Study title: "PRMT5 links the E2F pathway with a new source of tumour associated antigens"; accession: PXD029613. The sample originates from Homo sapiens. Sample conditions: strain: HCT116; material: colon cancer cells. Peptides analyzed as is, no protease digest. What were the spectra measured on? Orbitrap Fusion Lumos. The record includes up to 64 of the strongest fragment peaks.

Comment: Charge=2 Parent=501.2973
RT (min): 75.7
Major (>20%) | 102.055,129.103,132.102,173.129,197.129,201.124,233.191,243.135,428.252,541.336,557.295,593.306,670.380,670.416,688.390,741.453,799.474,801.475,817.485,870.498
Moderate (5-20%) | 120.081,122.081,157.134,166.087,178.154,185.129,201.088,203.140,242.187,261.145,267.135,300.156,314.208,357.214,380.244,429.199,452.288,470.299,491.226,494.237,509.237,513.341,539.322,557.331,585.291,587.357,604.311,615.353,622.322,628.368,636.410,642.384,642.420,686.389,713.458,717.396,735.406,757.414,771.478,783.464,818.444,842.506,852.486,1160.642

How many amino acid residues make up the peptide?
Residue count: 9.

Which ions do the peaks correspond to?
132.102 is y1, 261.145 is y2, 688.390 is y6, 801.475 is y7, 201.124 is b2, 314.208 is b3, 557.331 is b5, 670.416 is b6, 741.453 is b7, 870.498 is b8, 243.135 is y2-H2O, 670.380 is y6-H2O, 783.464 is y7-H2O, 539.322 is b5-H2O, 852.486 is b8-H2O, 173.129 is a2, 642.420 is a6, 713.458 is a7, 842.506 is a8, 157.134 is int LA-CO, 185.129 is int LA, 201.088 is int AE, 242.187 is int LK, 300.156 is int DLA, 357.214 is int LKD, 428.252 is int KDLA, 429.199 is int DLAE, 470.299 is int LLKD, 102.055 is immonium E

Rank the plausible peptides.
SLLKDLAEI, very strong, 99%

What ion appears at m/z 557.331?
Ion: b5. m/z: 557.331. Corresponds to the first 5 residues (SLLKD), charge 1+.

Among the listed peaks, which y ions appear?
y1, y2, y6 and y7.

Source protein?
Kinesin-1 heavy chain (KIF5B, P33176), residues 557 to 565.

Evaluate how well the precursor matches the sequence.
Calculated m/z 501.2975 implies an error of -0.4 ppm.